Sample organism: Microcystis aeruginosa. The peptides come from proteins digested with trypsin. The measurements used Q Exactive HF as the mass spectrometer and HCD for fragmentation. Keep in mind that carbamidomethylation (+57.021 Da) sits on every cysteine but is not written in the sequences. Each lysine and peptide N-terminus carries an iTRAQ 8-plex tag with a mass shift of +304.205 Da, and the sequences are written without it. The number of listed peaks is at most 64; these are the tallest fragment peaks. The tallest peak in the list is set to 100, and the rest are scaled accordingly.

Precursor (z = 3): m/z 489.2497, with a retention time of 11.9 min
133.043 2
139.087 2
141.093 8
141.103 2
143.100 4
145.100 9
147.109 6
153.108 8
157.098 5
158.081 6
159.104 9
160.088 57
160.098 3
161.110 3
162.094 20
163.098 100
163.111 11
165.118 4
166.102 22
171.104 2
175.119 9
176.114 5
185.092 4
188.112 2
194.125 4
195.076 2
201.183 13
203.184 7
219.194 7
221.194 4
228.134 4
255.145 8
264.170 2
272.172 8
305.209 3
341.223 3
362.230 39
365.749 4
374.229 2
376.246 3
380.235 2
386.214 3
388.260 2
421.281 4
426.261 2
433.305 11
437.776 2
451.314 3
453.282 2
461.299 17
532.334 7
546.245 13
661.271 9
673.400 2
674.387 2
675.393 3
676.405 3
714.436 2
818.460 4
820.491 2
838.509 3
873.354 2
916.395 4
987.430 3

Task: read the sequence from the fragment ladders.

Neutral precursor mass: 1464.727 Da, from m/z 489.2497 at charge 3+.

Stepping through the y ions from the C-terminus, beginning from water plus a proton (19.018):
y1 175.119: +156.101 = R
y2 272.172: +97.053 = P
y3 386.214: +114.042 = N
y4 546.245: +160.031 = C(+57.02)
y5 661.271: +115.026 = D
Intact peptide (MH+) less the final y ion: 804.46 = an unread stretch

From the N-terminus, the b series, with one proton (1.007) as its origin:
b1 362.230: +361.223 = G with the terminal +304.21
b2 461.299: +99.069 = V
b3 532.334: +71.035 = A

From b 532.334, y 661.271 and the neutral mass: 273.14 = an unread stretch

Putting the steps together: GVA(273.14 Da)DCNPR. This is not a full sequence.

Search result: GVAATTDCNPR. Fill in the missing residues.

273.14 Da is ATT, whose residues add up to 273.132.
Calculated mass 1464.730 Da; observed 1464.727 Da.

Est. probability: 99%
Interpreted peaks: {"y1": 175.119, "y2": 272.172, "y3": 386.214, "y4": 546.245, "y5": 661.271, "b1": 362.230, "b2": 461.299, "b3": 532.334, "y2-NH3": 255.145, "y8-H2O": 916.395, "y9-H2O": 987.430, "a2": 433.305, "imm. C(cam)": 133.043}